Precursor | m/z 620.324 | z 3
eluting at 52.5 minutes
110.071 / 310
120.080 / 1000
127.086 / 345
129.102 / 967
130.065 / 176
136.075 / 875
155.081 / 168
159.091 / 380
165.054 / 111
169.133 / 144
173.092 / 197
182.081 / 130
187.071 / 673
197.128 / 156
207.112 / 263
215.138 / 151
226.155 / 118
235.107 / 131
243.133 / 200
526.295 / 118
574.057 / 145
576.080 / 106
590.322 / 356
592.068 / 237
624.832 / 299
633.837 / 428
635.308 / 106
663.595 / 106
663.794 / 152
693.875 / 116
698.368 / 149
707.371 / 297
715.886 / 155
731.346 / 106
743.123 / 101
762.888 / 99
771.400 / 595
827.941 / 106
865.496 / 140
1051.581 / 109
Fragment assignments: {"226.155": "b2+ +PK", "865.496": "b8+", "1051.581": "b9+ +W", "526.295": "b9++", "590.322": "b10++ +Q", "633.837": "b11++ +S", "707.371": "b12++ +F", "771.400": "b13++ +Q", "827.941": "b14++ +L", "187.071": "y2-H2O+", "624.832": "b11-H2O++", "698.368": "b12-H2O++", "762.888": "b13-NH3++", "207.112": "int. SF-CO", "215.138": "int. LE-CO", "235.107": "int. SF", "243.133": "int. LE", "120.080": "Imm-F", "159.091": "Imm-W"}
First choice: PKGNRIAQWQSFQLEG
Probability correct: 0.99
Other possibilities: n/a
Modifications: none
Molecular formula: C83H127N25O24
Cleavages seen: 8 of 15
Protein match: Alpha-2-macroglobulin (A2M, P01023)
Position in protein: 170-185

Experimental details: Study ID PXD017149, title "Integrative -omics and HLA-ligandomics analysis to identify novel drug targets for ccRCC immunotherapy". Taxonomy: Homo sapiens. No protease digestion was performed before the peptides were measured. Spectra were recorded on LTQ Orbitrap using HCD fragmentation.